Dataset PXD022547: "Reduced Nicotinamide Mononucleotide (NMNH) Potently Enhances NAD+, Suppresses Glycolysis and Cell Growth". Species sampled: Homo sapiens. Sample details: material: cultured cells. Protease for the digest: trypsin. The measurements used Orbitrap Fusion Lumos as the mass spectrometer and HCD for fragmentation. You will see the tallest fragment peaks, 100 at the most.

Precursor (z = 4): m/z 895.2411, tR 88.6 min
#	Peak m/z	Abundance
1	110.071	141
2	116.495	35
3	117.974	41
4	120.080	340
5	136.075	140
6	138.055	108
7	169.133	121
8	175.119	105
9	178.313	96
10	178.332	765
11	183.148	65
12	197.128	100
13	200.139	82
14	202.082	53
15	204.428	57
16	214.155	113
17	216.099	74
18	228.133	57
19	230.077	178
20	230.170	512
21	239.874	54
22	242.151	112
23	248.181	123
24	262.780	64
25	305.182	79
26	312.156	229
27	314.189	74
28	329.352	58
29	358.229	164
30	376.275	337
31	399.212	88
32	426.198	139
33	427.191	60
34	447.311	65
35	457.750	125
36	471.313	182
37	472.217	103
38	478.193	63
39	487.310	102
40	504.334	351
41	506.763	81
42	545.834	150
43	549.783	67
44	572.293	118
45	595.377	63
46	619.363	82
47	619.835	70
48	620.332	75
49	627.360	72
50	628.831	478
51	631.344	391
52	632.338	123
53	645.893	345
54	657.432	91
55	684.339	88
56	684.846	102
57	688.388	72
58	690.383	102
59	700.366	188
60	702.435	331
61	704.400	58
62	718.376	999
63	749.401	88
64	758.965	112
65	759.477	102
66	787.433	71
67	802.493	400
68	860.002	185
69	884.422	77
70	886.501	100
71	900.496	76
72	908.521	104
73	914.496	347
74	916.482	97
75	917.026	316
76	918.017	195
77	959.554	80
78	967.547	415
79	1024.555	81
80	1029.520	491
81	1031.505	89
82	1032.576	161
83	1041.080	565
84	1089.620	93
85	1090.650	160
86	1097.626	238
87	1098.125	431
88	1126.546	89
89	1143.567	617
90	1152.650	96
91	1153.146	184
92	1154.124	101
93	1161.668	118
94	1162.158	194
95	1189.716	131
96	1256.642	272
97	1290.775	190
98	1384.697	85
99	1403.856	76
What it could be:
  [TMT6plex]-QLC[Carbamidomethyl]SPVDNIQIFTNDSLLTVNK[TMT6plex]DQK[TMT6plex] [confident, 99%]
Modified residues: a TMT 6/10/11-plex tag on the N-terminus, carbamidomethylation on C3, a TMT 6/10/11-plex tag on K22 and a TMT 6/10/11-plex tag on K25; Formula: C148[13C]12H264N37[15N]3O49S; Calculated monoisotopic mass: 3576.9430 Da; Matched intensity: 69%; Backbone bonds with an ion: 22 of 24; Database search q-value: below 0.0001; Protein's organism: Homo sapiens; Residues the ladder does not order: P5-V6, N21-K22
Marked peaks: [(376.28, "y1"), (504.33, "y2"), (619.36, "y3"), (1090.65, "y5"), (545.83, "y5 2+"), (1189.72, "y6"), (595.38, "y6 2+"), (1290.78, "y7"), (645.89, "y7 2+"), (1403.86, "y8"), (702.44, "y8 2+"), (758.97, "y9 2+"), (802.49, "y10 2+"), (860.00, "y11 2+"), (917.03, "y12 2+"), (967.55, "y13 2+"), (1041.08, "y14 2+"), (1097.63, "y15 2+"), (1161.67, "y16 2+"), (358.23, "b1"), (471.31, "b2"), (631.34, "b3"), (718.38, "b4"), (914.50, "b6"), (1029.52, "b7"), (1143.57, "b8"), (1256.64, "b9"), (1384.70, "b10"), (487.31, "y2-NH3"), (908.52, "y12-NH3 2+"), (1032.58, "y14-NH3 2+"), (1152.65, "y16-H2O 2+"), (1153.15, "y16-NH3 2+"), (700.37, "b4-H2O"), (1126.55, "b8-NH3"), (690.38, "a4"), (886.50, "a6"), (169.13, "PV-CO internal"), (197.13, "PV internal"), (200.14, "NI-CO internal"), (202.08, "DN-CO internal"), (214.16, "IQ-CO internal"), (216.10, "TN internal"), (228.13, "NI internal"), (230.08, "DN internal"), (242.15, "IQ internal"), (312.16, "PVD internal"), (426.20, "PVDN internal"), (478.19, "FTND internal"), (120.08, "immonium F"), (230.17, "intact tag"), (1098.13, "y15 2+ M+1")]